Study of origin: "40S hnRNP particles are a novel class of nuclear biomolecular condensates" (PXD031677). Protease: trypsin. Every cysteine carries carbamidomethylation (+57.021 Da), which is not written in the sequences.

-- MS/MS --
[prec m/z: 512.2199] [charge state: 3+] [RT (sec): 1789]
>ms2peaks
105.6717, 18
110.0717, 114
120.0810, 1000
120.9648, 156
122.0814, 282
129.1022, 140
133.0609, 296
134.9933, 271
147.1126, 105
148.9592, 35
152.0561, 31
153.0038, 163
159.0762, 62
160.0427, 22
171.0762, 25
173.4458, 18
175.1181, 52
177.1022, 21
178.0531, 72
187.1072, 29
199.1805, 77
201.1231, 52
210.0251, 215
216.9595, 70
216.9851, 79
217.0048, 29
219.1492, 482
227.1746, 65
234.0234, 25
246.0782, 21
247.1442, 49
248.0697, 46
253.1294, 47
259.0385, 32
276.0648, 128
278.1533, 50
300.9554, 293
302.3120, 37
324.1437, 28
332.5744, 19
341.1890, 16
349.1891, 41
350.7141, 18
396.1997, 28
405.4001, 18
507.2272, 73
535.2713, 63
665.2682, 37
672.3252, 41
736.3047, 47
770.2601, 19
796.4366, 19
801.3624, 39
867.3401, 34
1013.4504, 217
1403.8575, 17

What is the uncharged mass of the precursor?
First m/z − 1.00728, then × 3: 1533.638 Da.

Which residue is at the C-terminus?
Residue: lysine (K).

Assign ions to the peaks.
110.07: immonium H
120.08: immonium F
129.10: y1-H2O
147.11: y1
219.15: a2
247.14: b2
248.07: internal-DC-CO
276.06: internal-DC
278.15: y2
324.14: internal-HW
349.19: y3
507.23: y8(2+)
535.27: y4
665.27: internal-PDEHW
672.33: y5
736.30: internal-PDEHWA
801.36: y6
1013.45: y8

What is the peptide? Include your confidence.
{"FVDCPDEHWAMK": "secure"}

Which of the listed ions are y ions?
y1, y2, y3, y4, y5, y6 and y8.